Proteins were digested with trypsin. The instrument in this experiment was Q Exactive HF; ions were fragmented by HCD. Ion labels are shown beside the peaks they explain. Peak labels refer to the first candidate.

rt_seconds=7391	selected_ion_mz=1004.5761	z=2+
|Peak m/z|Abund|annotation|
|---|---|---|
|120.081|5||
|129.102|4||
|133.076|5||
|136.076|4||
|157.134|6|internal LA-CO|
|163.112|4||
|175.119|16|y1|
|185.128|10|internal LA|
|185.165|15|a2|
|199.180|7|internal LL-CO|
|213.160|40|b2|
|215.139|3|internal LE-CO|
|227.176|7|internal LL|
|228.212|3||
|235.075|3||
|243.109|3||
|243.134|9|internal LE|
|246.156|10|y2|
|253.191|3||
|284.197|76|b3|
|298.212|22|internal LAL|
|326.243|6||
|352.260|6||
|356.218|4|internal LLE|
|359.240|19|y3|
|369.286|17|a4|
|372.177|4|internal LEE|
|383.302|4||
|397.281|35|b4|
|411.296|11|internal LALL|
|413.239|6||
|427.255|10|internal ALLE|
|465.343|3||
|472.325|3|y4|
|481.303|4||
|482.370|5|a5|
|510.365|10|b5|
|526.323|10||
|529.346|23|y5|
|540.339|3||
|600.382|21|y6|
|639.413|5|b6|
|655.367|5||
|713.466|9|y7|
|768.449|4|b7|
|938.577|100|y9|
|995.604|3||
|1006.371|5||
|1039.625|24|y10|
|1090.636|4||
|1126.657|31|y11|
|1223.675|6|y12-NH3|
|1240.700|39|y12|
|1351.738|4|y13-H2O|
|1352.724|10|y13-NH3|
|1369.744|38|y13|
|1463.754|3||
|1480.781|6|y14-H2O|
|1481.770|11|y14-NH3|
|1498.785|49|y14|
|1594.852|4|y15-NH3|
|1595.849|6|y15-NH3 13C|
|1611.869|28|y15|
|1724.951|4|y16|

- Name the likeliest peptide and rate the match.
  1. VLALLEENSTPQLAGILAR [very high, 99%]